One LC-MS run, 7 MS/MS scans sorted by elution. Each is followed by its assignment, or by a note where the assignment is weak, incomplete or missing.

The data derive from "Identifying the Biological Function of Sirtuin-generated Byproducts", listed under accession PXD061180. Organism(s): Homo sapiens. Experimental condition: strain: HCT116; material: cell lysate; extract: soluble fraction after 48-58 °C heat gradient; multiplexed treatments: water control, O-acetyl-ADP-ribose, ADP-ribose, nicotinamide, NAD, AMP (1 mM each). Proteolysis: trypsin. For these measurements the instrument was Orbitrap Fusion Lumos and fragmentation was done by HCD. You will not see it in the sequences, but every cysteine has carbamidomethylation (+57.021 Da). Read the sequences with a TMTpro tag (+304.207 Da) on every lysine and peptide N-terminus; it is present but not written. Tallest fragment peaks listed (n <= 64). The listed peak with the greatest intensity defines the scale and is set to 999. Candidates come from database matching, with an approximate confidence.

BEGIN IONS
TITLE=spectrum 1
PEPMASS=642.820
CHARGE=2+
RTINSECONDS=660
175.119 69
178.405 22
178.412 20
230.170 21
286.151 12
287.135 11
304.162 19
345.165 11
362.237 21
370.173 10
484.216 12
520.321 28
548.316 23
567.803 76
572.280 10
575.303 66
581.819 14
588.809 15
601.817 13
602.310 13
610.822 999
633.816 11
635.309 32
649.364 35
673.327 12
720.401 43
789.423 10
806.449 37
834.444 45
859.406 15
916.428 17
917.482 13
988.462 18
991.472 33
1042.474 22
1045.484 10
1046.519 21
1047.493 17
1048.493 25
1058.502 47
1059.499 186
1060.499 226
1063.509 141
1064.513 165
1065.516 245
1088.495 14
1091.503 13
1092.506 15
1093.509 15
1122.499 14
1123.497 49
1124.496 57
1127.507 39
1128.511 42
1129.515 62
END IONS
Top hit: GWTANM(+15.99)ER
Estimated confidence: highly likely
Modified residues: oxidation on M6
Calculated monoisotopic mass: 1283.6253 Da
Cleavages seen: 7 of 7
Measured neutral mass: 1283.625 Da
Specificity: one end was not made by the enzyme
Marked peaks: 175.119 y_1+; 304.162 y_2+; 362.237 b_1+; 548.316 b_2+; 649.364 b_3+; 720.401 b_4+; 834.444 b_5+; 286.151 y_2-H2O+; 287.135 y_2-NH3+; 572.280 y_5-CH4SO+; 673.327 y_6-CH4SO+; 859.406 y_7-CH4SO+; 917.482 b_6-CH4SO+; 1046.519 b_7-CH4SO+; 1092.506 b_7-H2O+; 520.321 a_2+; 806.449 a_5+; 610.822 p-CH4SO++; 633.816 p-H2O++; 1093.509 b_7-H2O+ iso1

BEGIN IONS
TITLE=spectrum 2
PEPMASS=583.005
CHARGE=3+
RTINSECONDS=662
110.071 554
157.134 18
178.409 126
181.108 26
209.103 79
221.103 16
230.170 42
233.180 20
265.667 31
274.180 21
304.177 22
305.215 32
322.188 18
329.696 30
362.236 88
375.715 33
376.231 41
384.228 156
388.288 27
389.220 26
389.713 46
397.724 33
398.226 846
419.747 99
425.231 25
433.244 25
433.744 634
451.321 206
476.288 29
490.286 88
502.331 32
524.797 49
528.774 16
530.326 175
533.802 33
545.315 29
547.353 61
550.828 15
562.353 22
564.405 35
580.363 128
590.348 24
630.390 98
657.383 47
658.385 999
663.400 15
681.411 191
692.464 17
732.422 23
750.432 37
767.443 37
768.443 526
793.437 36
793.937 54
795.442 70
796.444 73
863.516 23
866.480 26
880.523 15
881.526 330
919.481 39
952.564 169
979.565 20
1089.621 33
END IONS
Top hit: GPAQHAISTEK
Estimated confidence: almost certain
Modified residues: only the fixed ones
Calculated monoisotopic mass: 1745.9921 Da
Cleavages seen: 9 of 10
Measured neutral mass: 1745.993 Da
Specificity: one end was not made by the enzyme
Marked peaks: 451.321 y_1+; 580.363 y_2+; 681.411 y_3+; 768.443 y_4+; 881.526 y_5+; 952.564 y_6+; 1089.621 y_7+; 545.315 y_7++; 362.236 b_1+; 530.326 b_3+; 658.385 b_4+; 795.442 b_5+; 398.226 b_5++; 866.480 b_6+; 433.744 b_6++; 979.565 b_7+; 490.286 b_7++; 533.802 b_8++; 562.353 y_2-H2O+; 663.400 y_3-H2O+; 750.432 y_4-H2O+; 863.516 y_5-H2O+; 389.220 b_5-H2O++; 389.713 b_5-NH3++; 425.231 b_6-NH3++; 524.797 b_8-H2O++; 502.331 a_3+; 630.390 a_4+; 181.108 internal HA-CO; 209.103 internal HA; 322.188 internal HAI; 110.071 immonium H; 305.215 intact tag; 796.444 b_5+ iso1

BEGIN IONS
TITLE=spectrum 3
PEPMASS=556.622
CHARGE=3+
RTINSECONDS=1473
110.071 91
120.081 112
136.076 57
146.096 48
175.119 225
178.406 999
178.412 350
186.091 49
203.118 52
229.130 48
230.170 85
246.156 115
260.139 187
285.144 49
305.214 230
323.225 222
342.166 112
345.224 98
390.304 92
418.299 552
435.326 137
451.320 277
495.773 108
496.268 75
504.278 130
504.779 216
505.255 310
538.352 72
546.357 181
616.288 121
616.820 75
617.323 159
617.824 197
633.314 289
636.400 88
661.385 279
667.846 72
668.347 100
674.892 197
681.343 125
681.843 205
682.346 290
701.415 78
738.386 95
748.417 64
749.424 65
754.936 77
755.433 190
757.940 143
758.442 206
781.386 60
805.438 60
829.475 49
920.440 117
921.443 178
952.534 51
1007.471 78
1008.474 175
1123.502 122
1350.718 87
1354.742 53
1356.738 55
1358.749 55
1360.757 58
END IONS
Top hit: LQDSGT(-18.01)FQCVAR
Estimated confidence: highly likely
Modified residues: dehydration on T6
Calculated monoisotopic mass: 1666.8422 Da
Cleavages seen: 10 of 11
Measured neutral mass: 1666.844 Da
Marked peaks: 175.119 y_1+; 246.156 y_2+; 345.224 y_3+; 505.255 y_4+; 633.314 y_5+; 920.440 y_8+; 1007.471 y_9+; 418.299 b_1+; 546.357 b_2+; 661.385 b_3+; 748.417 b_4+; 805.438 b_5+; 229.130 y_2-NH3+; 616.288 y_5-NH3+; 390.304 a_1+; 120.081 immonium F; 305.214 intact tag

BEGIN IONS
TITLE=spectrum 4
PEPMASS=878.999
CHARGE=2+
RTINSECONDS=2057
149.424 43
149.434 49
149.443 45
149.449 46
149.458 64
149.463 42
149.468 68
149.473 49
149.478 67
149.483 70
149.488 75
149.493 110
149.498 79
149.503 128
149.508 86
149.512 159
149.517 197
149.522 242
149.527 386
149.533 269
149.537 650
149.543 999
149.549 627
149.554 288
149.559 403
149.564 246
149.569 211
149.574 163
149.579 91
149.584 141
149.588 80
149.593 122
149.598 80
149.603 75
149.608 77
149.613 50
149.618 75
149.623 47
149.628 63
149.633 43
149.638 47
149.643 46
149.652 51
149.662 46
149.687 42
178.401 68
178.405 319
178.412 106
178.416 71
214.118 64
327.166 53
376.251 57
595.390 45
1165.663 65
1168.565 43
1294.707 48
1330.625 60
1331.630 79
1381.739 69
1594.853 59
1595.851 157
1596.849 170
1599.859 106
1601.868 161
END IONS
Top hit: ASEGAAAAAASPPLLR
Estimated confidence: more likely than not
Measured neutral mass: 1755.983 Da
Marked peaks: 595.390 y_5+; 1165.663 y_13+; 1294.707 y_14+; 1381.739 y_15+; 376.251 b_1+

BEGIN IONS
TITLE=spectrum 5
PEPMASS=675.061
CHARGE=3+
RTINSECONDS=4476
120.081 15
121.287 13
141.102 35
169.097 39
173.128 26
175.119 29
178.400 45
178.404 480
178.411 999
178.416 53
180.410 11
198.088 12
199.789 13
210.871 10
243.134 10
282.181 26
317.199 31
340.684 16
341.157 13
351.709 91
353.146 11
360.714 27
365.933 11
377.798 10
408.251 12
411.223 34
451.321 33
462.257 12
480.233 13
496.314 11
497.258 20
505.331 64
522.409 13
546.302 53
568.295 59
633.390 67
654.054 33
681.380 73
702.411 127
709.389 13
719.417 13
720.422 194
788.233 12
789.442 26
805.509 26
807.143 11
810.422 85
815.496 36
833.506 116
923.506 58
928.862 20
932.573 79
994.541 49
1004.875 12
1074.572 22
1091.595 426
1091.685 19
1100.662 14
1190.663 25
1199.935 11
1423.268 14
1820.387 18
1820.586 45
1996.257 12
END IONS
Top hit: SIQSIVPALEIANAHR
Estimated confidence: almost certain
Modified residues: only the fixed ones
Calculated monoisotopic mass: 2022.1547 Da
Cleavages seen: 12 of 15
Measured neutral mass: 2022.161 Da
Specificity: one end was not made by the enzyme
Marked peaks: 175.119 y_1+; 497.258 y_4+; 568.295 y_5+; 681.380 y_6+; 810.422 y_7+; 923.506 y_8+; 462.257 y_8++; 994.541 y_9+; 1091.595 y_10+; 546.302 y_10++; 1190.663 y_11+; 505.331 b_2+; 633.390 b_3+; 720.422 b_4+; 833.506 b_5+; 932.573 b_6+; 1100.662 b_8+; 480.233 y_4-NH3+; 1074.572 y_10-NH3+; 702.411 b_4-H2O+; 815.496 b_5-H2O+; 805.509 a_5+; 141.102 internal PA-CO; 169.097 internal PA; 243.134 internal LE; 282.181 internal PAL; 411.223 internal PALE

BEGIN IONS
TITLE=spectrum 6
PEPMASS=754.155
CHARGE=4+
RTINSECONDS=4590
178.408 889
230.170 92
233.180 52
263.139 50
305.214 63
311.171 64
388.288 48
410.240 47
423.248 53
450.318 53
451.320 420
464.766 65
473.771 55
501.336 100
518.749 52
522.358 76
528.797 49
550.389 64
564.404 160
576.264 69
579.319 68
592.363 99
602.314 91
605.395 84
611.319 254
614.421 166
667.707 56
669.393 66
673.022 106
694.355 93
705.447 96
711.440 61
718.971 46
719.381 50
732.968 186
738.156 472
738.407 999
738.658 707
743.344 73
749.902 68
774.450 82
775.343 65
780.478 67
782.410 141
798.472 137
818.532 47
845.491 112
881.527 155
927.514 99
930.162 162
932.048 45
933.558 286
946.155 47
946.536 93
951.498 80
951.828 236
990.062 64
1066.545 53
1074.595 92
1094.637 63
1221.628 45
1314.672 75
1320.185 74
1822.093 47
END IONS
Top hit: SSILLDVKPWDDETDM(+15.99)AK with a sodium ion in place of a proton (+21.982 Da) (unlocalised)
Estimated confidence: highly likely
Measured neutral mass: 3012.591 Da
Marked peaks: 451.320 y_1+; 522.358 y_2+; 669.393 y_3+; 518.749 y_6++; 576.264 y_7++; 775.343 y_10++; 694.355 y_12+++; 592.363 b_3+; 705.447 b_4+; 818.532 b_5+; 933.558 b_6+; 732.968 b_8++; 932.048 b_11++; 605.395 y_3-CH4SO+; 743.344 y_10-CH4SO++; 738.156 p-CH4SO++++; 749.902 p-NH3++++; 305.214 intact tag; 738.407 p-CH4SO++++ iso1; 738.658 p-CH4SO++++ iso2

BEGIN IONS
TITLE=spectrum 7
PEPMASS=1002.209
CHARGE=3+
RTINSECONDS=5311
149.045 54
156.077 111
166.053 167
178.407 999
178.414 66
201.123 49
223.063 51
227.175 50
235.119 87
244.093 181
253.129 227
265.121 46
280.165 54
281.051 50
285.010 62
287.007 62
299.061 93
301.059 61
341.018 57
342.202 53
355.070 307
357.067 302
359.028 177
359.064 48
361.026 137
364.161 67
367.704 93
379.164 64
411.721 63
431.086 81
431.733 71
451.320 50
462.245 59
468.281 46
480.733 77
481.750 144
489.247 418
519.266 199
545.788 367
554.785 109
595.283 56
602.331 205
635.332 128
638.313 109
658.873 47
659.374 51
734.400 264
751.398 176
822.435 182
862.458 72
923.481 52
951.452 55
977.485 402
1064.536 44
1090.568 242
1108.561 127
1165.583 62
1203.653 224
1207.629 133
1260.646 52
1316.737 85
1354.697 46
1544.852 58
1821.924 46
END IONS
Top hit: SENVQDLLLLDVTPLSLGIETAGGVM(+15.99)
Estimated confidence: highly likely
Modified residues: oxidation on M26
Calculated monoisotopic mass: 3003.6011 Da
Cleavages seen: 12 of 25
Measured neutral mass: 3003.605 Da
Specificity: one end was not made by the enzyme
Marked peaks: 166.053 y_1+; 265.121 y_2+; 379.164 y_4+; 1260.646 y_13+; 635.332 b_3+; 734.400 b_4+; 862.458 b_5+; 977.485 b_6+; 1090.568 b_7+; 1203.653 b_8+; 1316.737 b_9+; 1544.852 b_11+; 201.123 y_2-CH4SO+; 342.202 internal DLL; 468.281 internal PLSLG